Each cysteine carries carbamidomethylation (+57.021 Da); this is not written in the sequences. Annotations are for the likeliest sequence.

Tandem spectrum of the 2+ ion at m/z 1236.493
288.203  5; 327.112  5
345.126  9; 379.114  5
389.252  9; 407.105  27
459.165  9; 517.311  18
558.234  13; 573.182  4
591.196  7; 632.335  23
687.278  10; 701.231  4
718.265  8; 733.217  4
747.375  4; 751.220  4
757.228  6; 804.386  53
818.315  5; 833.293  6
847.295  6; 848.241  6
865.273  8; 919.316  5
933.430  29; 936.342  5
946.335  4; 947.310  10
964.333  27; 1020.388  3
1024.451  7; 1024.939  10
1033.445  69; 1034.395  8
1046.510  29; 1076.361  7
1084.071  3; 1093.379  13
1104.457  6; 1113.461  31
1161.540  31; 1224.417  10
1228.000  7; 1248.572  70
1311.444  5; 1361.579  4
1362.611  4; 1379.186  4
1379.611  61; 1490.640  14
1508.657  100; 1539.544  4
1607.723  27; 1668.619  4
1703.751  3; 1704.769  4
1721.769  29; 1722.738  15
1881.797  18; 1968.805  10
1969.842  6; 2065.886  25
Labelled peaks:
- 288.203: y2+
- 389.252: y3+
- 517.311: y4+
- 632.335: y5+
- 804.386: y7+
- 933.430: y8+
- 1046.510: y9+
- 1161.540: y10+
- 1248.572: y11+
- 1379.611: y12+
- 1508.657: y13+
- 1607.723: y14+
- 1721.769: y15+
- 1881.797: y16+
- 2065.886: y18+
- 1033.445: y18++
- 1113.461: y19++
- 407.105: b3+
- 591.196: b5+
- 751.220: b6+
- 865.273: b7+
- 964.333: b8+
- 1093.379: b9+
- 1224.417: b10+
- 1311.444: b11+
- 1490.640: y13-H2O+
- 1703.751: y15-H2O+
- 1024.939: y18-NH3++
- 1104.457: y19-H2O++
- 573.182: b5-H2O+
- 733.217: b6-H2O+
- 848.241: b7-NH3+
- 947.310: b8-NH3+
- 379.114: a3+
- 936.342: a8+
- 327.112: internal CPS-H2O
- 345.126: internal CPS
- 459.165: internal PSCN
- 558.234: internal PSCNV
- 687.278: internal PSCNVE
- 1704.769: y15-H2O+ M+1
What it could be:
1. MDCPSCNVEMSDLEGDDQTLR - secure, 99%
Modified residues: only the fixed ones
Elemental formula: C95H154N28O41S4
Monoisotopic mass: 2470.9709 Da
Intensity explained: 86%
Cleavages seen: 16 of 20
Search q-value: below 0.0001
Residues the ladder does not order: M1-D2, P4-S5, G15-D16, L20-R21

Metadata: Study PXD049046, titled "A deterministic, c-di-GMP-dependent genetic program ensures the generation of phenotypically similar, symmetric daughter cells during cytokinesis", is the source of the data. Biological source: Myxococcus xanthus. Sample details: material: cells; treatment: biotin 100 µM and cephalexin 35 µg/ml; time: 4 h; medium: 1% CTT liquid medium; extract: streptavidin enrichment of biotinylated proteins, on-bead tryptic digest. The digesting enzyme was trypsin. Measured on Orbitrap Exploris 480 (HCD).